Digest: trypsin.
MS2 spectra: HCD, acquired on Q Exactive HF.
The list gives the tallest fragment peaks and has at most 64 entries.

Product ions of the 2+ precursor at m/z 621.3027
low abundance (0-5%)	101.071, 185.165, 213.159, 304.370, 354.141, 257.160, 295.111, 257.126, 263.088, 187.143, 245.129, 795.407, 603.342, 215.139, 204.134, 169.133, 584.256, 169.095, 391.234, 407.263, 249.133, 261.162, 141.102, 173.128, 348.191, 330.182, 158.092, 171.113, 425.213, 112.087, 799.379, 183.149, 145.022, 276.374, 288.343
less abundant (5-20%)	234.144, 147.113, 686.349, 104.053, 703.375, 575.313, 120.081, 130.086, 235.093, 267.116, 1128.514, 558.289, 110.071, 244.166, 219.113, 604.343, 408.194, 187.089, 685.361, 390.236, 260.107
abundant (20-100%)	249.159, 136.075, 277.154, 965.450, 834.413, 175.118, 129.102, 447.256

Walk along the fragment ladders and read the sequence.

From precursor m/z 621.3027 and charge 2+, the neutral mass comes to 1240.591 Da.

y ions: C-terminus first, starting mass water plus a proton (19.018):
y1 147.113: +128.095 = K
y2 234.144: +87.031 = S
y 390.236: +156.092 = a gap that may be R, or G + V (this step gives no order)
y 447.256: +57.020 = G
y 575.313: +128.057 = Q
y 703.375: +128.062 = Q
y 834.413: +131.038 = M
y 965.450: +131.037 = M
y 1128.514: +163.064 = Y
Between the last y ion and the whole peptide (MH+): 113.08 = L/I

b fragments, read from the N-terminus, starting with one proton (1.007):
b2 277.154: +276.147 = a gap that may be L/I + Y (this step gives no order)
b3 408.194: +131.040 = M

Combined: LYMMQQG[156.092]SK. These steps give only the mass of each gap. Mass does not tell L from I, so L stands for either.

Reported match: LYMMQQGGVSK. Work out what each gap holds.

Gap 156.092 -> GV (156.090)
Calculated mass 1240.594 Da; observed 1240.591 Da.

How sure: firm, 99%
Peaks accounted for: 101.071 = immonium Q, 104.053 = immonium M, 129.102 = y_1-H2O, 130.086 = y_1-NH3, 136.075 = immonium Y, 147.113 = y_1, 234.144 = y_2, 235.093 = internal MM-CO, 249.159 = a_2, 257.126 = internal QQ, 260.107 = internal MQ, 263.088 = internal MM, 267.116 = internal YM-CO, 277.154 = b_2, 295.111 = internal YM, 390.236 = y_4, 408.194 = b_3, 447.256 = y_5, 558.289 = y_6-NH3, 575.313 = y_6, 685.361 = y_7-H2O, 686.349 = y_7-NH3, 703.375 = y_7, 834.413 = y_8, 965.450 = y_9, 1128.514 = y_10